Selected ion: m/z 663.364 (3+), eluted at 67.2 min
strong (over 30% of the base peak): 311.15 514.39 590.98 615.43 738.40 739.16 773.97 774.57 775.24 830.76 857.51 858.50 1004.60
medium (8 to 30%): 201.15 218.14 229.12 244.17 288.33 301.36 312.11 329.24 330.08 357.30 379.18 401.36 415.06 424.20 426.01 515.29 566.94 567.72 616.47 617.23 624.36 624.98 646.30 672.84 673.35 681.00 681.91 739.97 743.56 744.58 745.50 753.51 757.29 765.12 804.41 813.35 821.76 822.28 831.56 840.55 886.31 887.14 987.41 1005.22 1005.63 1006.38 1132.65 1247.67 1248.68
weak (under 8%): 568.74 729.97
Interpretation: EAQLADLDKFNQTLILR
Match confidence: very strong, 99%
Next best: -
Modified residues: none
Backbone bonds with an ion: 13 of 16
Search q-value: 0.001
Precursor neutral mass: 1987.070 Da
Order not shown by the fragments: E1-A2, A5-D6, L16-R17
Ion assignments: 311.15 b3-H2O | 1004.60 y8 | 830.76 y14++ | 615.43 y5 | 773.97 y13++ | 514.39 y4 | 857.51 y7 | 681.00 y11++ | 743.56 y6 | 329.24 b3 | 765.12 y13-H2O++ | 401.36 y3 | 624.36 y10++ | 424.20 b4-H2O | 616.47 y5 M+1 | 288.33 y2 | 1132.65 y9 | 744.58 y6 M+1 | 1247.67 y10 | 201.15 b2 | 840.55 y7-NH3

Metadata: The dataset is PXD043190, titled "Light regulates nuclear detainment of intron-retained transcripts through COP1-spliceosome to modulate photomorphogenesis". Sample species: Arabidopsis thaliana. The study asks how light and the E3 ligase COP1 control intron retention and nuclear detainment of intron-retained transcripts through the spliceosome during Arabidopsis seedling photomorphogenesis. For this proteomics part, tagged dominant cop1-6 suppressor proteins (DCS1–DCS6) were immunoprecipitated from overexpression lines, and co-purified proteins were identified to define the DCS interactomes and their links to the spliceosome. Digestion: trypsin. Instrument: Orbitrap Fusion (fragmentation by HCD). The fragment scans are low resolution (about ±0.5 m/z).